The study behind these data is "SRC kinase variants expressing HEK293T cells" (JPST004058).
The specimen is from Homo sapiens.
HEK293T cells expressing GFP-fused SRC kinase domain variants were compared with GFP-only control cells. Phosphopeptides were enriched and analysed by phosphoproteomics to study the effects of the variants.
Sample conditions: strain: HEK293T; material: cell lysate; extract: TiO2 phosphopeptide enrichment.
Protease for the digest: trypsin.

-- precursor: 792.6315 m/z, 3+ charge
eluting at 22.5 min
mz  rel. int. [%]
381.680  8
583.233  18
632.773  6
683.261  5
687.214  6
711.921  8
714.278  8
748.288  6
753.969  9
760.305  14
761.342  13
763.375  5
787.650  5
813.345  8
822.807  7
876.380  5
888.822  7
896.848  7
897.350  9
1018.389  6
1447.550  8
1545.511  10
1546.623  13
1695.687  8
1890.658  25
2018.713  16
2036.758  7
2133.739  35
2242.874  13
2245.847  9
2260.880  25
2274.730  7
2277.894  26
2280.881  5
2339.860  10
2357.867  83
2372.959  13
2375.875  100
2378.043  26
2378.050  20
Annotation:
mz,ion
761.342,y6
876.380,y7 +D
1545.511,y12
822.807,y13++ +V
1890.658,y15 +DM
2018.713,y16 +Q
2133.739,y17 +D
711.921,y17+++
1447.550,y12-H3PO4
1546.623,y13-H3PO4
896.848,y15-H3PO4++
1018.389,y17-H3PO4++
583.233,b5-H2O
714.278,b6-H2O
813.345,b7-H2O
2375.875,p
897.350,y15-H3PO4++ isotope
Candidates, best first:
1. ELDQDMVT[Phospho]EDEDDPGS[Phospho]HKR (probable)
Molecular formula: C88H140N26O45P2S
Theoretical neutral mass: 2374.8662 Da
Precursor error: +2.7 ppm
Intensity explained: 48%
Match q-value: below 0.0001
From protein: Bromodomain adjacent to zinc finger domain protein 1A (BAZ1A, Q9NRL2)
Protein's organism: Homo sapiens
Precursor neutral mass: 2374.873 Da
Residues the ladder does not order: E1-L2, D5-M6, T8-D12, P14-R19